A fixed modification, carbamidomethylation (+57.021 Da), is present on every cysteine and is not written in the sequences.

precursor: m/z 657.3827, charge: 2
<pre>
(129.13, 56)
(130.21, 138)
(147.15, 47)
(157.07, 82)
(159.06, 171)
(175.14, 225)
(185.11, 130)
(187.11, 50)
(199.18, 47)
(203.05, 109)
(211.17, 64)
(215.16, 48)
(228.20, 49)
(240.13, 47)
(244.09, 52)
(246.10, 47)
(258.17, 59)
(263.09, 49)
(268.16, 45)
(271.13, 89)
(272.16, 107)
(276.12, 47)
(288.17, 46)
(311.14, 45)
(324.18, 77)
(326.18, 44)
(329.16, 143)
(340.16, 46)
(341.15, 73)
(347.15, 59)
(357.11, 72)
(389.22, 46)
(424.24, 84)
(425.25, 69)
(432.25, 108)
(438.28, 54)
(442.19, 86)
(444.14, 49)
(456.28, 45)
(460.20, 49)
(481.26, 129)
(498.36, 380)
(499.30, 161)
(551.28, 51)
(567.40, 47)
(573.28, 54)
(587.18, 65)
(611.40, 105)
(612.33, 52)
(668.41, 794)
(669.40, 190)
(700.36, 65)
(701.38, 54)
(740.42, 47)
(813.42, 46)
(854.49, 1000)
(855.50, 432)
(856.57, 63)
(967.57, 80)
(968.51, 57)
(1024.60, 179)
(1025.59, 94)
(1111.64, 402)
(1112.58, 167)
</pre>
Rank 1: TTSGLWGLPLLR
ID confidence: high
Precursor error: +0.4 ppm; Matched intensity: 73%; Bond coverage: 8 of 11; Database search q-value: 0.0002; Observed mass: 1312.751 Da; Order taken from the database: P9-L10, L11-R12
Identified fragments: 854.49: y7; 668.41: y6; 855.50: y7 isotope; 1111.64: y10; 498.36: y4; 175.14: y1 or a2; 669.40: y6 isotope; 1024.60: y9; 159.06: imm. W; 1112.58: y10 isotope; 499.30: y4 isotope; 329.16: b4-H2O; 185.11: b2-H2O; 481.26: y4-NH3; 203.05: b2; 432.25: a5; 272.16: b3-H2O; 611.40: y5; 1025.59: y9 isotope; 271.13: y2-NH3; 442.19: b5-H2O; 157.07: y1-H2O; 967.57: y8; 347.15: b4; 968.51: y8 isotope; 612.33: y5 isotope; 460.20: b5; 288.17: y2

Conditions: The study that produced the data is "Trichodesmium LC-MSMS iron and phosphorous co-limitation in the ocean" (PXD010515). The biological material was derived from Trichodesmium erythraeum IMS101. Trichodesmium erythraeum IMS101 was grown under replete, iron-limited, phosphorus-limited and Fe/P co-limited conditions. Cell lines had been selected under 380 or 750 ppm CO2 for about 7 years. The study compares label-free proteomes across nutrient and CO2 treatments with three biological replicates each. Sample conditions: strain: IMS101. The digest was prepared with trypsin. Mass spectrometer used: Orbitrap Fusion. The fragment scans are low resolution (about ±0.5 m/z).